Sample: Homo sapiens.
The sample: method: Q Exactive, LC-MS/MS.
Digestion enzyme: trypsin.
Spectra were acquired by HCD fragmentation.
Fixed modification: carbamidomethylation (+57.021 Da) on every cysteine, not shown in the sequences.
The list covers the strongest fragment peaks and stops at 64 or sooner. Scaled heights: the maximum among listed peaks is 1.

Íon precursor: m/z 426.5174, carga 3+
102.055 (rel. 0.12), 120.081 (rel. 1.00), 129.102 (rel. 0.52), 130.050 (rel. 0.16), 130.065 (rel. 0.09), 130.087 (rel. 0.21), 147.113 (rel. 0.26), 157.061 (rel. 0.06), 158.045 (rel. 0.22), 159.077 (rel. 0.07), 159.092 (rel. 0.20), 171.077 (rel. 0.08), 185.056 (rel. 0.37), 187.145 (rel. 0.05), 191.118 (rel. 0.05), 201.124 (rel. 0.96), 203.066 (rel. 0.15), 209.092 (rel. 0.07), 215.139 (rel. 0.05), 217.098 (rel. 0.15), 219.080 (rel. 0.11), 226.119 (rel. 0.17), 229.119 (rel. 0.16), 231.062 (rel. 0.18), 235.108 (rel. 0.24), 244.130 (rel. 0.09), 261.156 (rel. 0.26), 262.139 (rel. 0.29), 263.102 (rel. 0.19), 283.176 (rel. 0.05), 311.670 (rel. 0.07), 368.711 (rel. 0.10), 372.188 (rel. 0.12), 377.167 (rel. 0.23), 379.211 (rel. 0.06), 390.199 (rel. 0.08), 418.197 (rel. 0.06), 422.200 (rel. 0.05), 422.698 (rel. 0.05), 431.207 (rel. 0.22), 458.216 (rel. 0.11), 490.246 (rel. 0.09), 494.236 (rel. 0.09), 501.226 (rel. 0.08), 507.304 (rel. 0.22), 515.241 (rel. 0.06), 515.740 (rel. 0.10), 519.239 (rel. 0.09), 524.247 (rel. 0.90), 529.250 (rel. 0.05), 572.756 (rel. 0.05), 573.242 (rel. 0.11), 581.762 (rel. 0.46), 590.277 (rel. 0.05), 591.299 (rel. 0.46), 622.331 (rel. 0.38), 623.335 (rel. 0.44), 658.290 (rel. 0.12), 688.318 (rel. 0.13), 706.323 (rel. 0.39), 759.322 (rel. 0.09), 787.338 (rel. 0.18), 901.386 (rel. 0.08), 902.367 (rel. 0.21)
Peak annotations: 147.113: y(1) +K | 261.156: y(2) +N | 390.199: y(3) +E | 519.239: y(4) +E | 590.277: y(5) +A | 431.207: y(7)^2+ +RD | 524.247: y(8)^2+ +W | 581.762: y(9)^2+ +D | 231.062: b(2) +N[Deamidated]D | 573.242: b(4) +WR | 129.102: y(1)-H2O | 130.087: y(1)-NH3 | 244.130: y(2)-NH3 | 372.188: y(3)-H2O | 501.226: y(4)-H2O | 422.200: y(7)-H2O^2+ | 422.698: y(7)-NH3^2+ | 515.241: y(8)-H2O^2+ | 572.756: y(9)-H2O^2+ | 203.066: a(2) | 458.216: DWR internal | 529.250: WRDA internal | 102.055: immonium E | 159.092: immonium W
Likeliest peptide: N[Deamidated]DWRDAEENK (99%)
Formula: C52H76N16O22
Monoisotopic mass: 1276.5320 Da
Intensity explained: 36%
Cleavages seen: 9 of 9
Organism: Homo sapiens
Residues the ladder does not order: none